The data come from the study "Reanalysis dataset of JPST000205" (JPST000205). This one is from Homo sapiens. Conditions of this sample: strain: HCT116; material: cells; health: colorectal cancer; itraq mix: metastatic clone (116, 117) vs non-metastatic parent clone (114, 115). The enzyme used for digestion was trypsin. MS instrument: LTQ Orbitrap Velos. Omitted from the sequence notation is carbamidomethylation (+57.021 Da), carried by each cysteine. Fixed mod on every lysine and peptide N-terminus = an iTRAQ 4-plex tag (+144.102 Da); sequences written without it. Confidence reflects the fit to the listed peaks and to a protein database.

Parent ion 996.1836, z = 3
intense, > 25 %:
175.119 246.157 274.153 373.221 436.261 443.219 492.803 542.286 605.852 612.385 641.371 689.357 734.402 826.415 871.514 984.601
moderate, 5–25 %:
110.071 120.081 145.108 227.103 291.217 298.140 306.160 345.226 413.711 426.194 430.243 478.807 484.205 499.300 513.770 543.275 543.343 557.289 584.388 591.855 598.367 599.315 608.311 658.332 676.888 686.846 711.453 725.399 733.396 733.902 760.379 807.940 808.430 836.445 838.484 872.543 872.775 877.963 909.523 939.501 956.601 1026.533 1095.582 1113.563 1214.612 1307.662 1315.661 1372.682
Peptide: EVPEKLPEAADFGTTSSLHFVHMR 0.99
Precursor error: +0.9 ppm
Cleavages seen: 21 of 23
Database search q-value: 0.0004
Species: Homo sapiens
Peak annotations: 110.07 = imm(H) | 120.08 = imm(F) | 145.11 = whole tag | 175.12 = y1 | 227.10 = int(PE) | 246.16 = a1 | 274.15 = b1 | 298.14 = int(PEA) | 306.16 = y2 | 345.23 = a2 | 373.22 = b2 | 413.71 = y6^2+ | 426.19 = y3-NH3 | 436.26 = b5^2+ | 443.22 = y3 | 484.21 = int(PEAAD) | 492.80 = b6^2+ | 499.30 = int(PEK) | 513.77 = y8^2+ | 542.29 = y4 | 557.29 = y9^2+ | 598.37 = int(VPEK) | 599.32 = b4 | 605.85 = b8^2+ | 612.39 = int(PEKL) | 641.37 = b9^2+ | 658.33 = y11^2+ | 676.89 = b10^2+ | 686.85 = y12^2+ | 689.36 = y5 | 725.40 = b11-H2O^2+ | 734.40 = b11^2+ | 760.38 = y13^2+ | 807.94 = b12^2+ | 808.43 = b12^2+ M+1 | 826.42 = y6 | 836.45 = b13^2+ | 838.48 = int(PEKLPE) | 871.51 = b5 | 877.96 = b14-H2O^2+ | 939.50 = y7 | 956.60 = a6 | 984.60 = b6 | 1026.53 = y8 | 1113.56 = y9 | 1214.61 = y10 | 1307.66 = y22^2+ | 1315.66 = y11 | 1372.68 = y12